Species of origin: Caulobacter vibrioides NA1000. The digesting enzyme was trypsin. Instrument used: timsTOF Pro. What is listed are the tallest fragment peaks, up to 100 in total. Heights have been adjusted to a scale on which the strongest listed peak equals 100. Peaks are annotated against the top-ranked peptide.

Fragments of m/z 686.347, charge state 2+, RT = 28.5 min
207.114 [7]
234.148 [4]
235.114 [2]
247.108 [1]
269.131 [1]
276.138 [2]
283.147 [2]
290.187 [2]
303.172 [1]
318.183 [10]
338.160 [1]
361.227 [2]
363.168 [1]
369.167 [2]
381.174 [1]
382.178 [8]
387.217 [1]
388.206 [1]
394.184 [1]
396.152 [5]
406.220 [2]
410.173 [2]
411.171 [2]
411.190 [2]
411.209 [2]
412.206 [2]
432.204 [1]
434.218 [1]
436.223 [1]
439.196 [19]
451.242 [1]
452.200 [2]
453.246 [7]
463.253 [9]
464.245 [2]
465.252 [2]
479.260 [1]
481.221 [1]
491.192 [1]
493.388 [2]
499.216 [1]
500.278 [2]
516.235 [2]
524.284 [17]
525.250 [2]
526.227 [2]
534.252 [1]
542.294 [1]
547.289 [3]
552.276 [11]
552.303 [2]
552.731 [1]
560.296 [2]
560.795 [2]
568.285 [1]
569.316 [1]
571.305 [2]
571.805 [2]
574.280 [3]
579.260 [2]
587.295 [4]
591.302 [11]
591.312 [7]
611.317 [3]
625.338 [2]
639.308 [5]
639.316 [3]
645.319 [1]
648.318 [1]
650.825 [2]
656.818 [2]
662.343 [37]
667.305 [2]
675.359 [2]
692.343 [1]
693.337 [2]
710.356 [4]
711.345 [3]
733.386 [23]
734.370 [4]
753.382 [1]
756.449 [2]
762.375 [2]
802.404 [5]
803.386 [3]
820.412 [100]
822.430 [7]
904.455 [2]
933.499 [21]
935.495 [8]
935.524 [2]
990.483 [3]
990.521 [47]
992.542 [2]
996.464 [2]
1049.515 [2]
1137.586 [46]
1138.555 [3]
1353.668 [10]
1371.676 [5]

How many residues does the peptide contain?
Residues: 14.

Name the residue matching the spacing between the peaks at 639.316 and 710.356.
Gap of 71.040 observed, consistent with residue mass 71.037 for alanine (A).

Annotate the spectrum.
207.114 a(2), 234.148 y(2), 318.183 int(FGI), 382.178 b(3), 439.196 b(4), 463.253 y(5), 524.284 a(5), 552.276 b(5), 560.296 y(12)-H2O^2, 560.795 y(12)-NH3^2, 574.280 y(6)-NH3, 591.312 y(6), 611.317 a(6), 639.316 b(6), 645.319 y(7)-NH3, 650.825 y(13)^2, 662.343 y(7), 692.343 b(7)-H2O, 710.356 b(7), 733.386 y(8), 802.404 y(9)-H2O, 803.386 y(9)-NH3, 820.412 y(9), 933.499 y(10), 990.521 y(11), 996.464 b(10), 1049.515 b(11)-H2O, 1137.586 y(12), 1138.555 b(12)

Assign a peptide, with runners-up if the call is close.
1. AYFGISAAQSAASK (near certain, 99%)